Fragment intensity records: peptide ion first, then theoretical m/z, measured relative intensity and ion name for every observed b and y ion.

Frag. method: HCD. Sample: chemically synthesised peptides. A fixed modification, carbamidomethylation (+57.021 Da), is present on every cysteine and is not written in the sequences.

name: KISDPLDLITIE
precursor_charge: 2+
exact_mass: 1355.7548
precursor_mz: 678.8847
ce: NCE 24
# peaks
148.0604 69 (y_1)
242.1863 5 (b_2)
261.1445 100 (y_2)
362.1922 38 (y_3)
444.2453 13 (b_4)
475.2762 10 (y_4)
498.2922 20 (b_9++)
548.8160 63 (b_10++)
605.3581 32 (b_11++)
882.4931 27 (b_8)
913.5240 7 (y_8)
995.5771 66 (b_9)
1096.6249 85 (b_10)
1209.7089 17 (b_11)

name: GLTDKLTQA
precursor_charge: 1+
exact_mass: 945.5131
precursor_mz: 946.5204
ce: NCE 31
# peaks
171.1128 21 (b_2)
387.1874 19 (b_4)
515.2824 24 (b_5)
628.3665 100 (b_6)
729.4141 17 (b_7)
857.4727 23 (b_8)

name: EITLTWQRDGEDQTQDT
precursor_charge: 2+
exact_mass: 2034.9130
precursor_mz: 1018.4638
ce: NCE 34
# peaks
120.0655 29 (y_1)
235.0925 10 (y_2)
243.1339 91 (b_2)
344.1816 100 (b_3)
363.1510 24 (y_3)
457.2657 10 (b_4)
464.1987 9 (y_4)
558.3134 13 (b_5)
572.2933 5 (b_9++)
1028.5524 21 (b_8)
1143.5793 33 (b_9)
1164.4763 40 (y_10)
1200.6007 12 (b_10)
1292.5349 32 (y_11)
1329.6433 38 (b_11)
1444.6703 99 (b_12)
1478.6143 60 (y_12)
1572.7289 30 (b_13)
1579.6619 55 (y_13)
1673.7766 10 (b_14)
1692.7460 13 (y_14)
1793.7937 12 (y_15)

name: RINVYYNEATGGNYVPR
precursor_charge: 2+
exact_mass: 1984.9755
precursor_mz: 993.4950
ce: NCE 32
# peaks
175.1190 55 (y_1)
270.1924 9 (b_2)
272.1717 100 (y_2)
371.2401 17 (y_3)
483.3038 17 (b_4)
526.7616 14 (b_8++)
646.3671 12 (b_5)
648.3464 12 (y_5)
726.8469 13 (b_13++)
762.3893 31 (y_7)
808.3786 57 (b_14++)
809.4304 23 (b_6)
863.4370 11 (y_8)
923.4734 13 (b_7)
934.4741 62 (y_9)
1052.5160 62 (b_8)
1063.5167 30 (y_10)
1123.5531 20 (b_9)
1177.5596 35 (y_11)
1224.6007 19 (b_10)
1338.6437 19 (b_12)
1340.6229 37 (y_12)
1452.6866 28 (b_13)
1503.6863 39 (y_13)
1602.7546 11 (y_14)
1615.7500 18 (b_14)
1714.8184 31 (b_15)
1829.8817 17 (y_16)

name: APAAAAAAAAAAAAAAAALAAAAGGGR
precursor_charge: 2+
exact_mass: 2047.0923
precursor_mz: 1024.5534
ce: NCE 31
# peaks
169.0972 13 (b_2)
175.1190 11 (y_1)
240.1343 18 (b_3)
289.1619 4 (y_3)
311.1714 34 (b_4)
346.1833 16 (y_4)
382.2085 54 (b_5)
417.2205 14 (y_5)
453.2456 67 (b_6)
488.2576 13 (y_6)
524.2827 89 (b_7)
559.2947 21 (y_7)
595.3198 90 (b_8)
630.3318 28 (y_8)
666.3569 100 (b_9)
737.3940 89 (b_10)
743.4158 22 (y_9)
808.4312 73 (b_11)
814.4530 42 (y_10)
879.4683 54 (b_12)
885.4901 47 (y_11)
950.5054 40 (b_13)
956.5272 57 (y_12)
1021.5425 21 (b_14)
1027.5643 80 (y_13)
1092.5796 16 (b_15)
1098.6014 74 (y_14)
1163.6167 10 (b_16)
1169.6385 87 (y_15)
1234.6538 8 (b_17)
1240.6757 95 (y_16)
1311.7128 96 (y_17)
1382.7499 75 (y_18)
1453.7870 59 (y_19)
1524.8241 45 (y_20)
1595.8612 20 (y_21)
1666.8983 12 (y_22)

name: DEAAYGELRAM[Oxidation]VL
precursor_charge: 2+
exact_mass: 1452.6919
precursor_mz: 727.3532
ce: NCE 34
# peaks
132.1019 2 (y_1)
231.1703 5 (y_2)
245.0768 95 (b_2)
316.1139 100 (b_3)
378.2057 1 (y_3)
387.1510 25 (b_4)
534.2813 1 (y_9++)
550.2144 2 (b_5)
605.3439 8 (y_5)
607.2358 1 (b_6)
718.4280 15 (y_6)
847.4706 6 (y_7)
904.4921 48 (y_8)
1005.4636 4 (b_9)
1067.5554 31 (y_9)
1076.5007 2 (b_10)
1138.5925 11 (y_10)
1209.6296 4 (y_11)
1223.5361 3 (b_11)

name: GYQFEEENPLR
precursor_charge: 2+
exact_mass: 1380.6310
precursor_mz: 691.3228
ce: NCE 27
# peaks
175.1190 11 (y_1)
221.0921 31 (b_2)
288.2030 3 (y_2)
349.1506 46 (b_3)
385.2558 39 (y_3)
443.7169 1 (y_7++)
496.2191 9 (b_4)
499.2987 26 (y_4)
581.2804 12 (y_9++)
625.2617 5 (b_5)
628.3413 27 (y_5)
662.8120 1 (y_10++)
754.3043 2 (b_6)
757.3839 48 (y_6)
883.3469 2 (b_7)
886.4265 60 (y_7)
1033.4949 100 (y_8)
1094.4425 1 (b_9)
1161.5535 11 (y_9)
1207.5266 1 (b_10)

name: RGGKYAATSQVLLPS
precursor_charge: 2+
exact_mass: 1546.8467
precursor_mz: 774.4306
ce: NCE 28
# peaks
203.1026 100 (y_2)
316.1867 14 (y_3)
399.2463 1 (b_4)
403.2194 1 (b_8++)
510.7647 13 (b_10++)
560.2989 43 (b_11++)
562.3096 3 (b_5)
616.8409 76 (b_12++)
633.3467 5 (b_6)
673.3830 41 (b_13++)
704.3839 7 (b_7)
721.9094 3 (b_14++)
805.4315 4 (b_8)
892.4636 2 (b_9)
1020.5221 5 (b_10)
1119.5906 5 (b_11)
1232.6746 13 (b_12)
1345.7587 41 (b_13)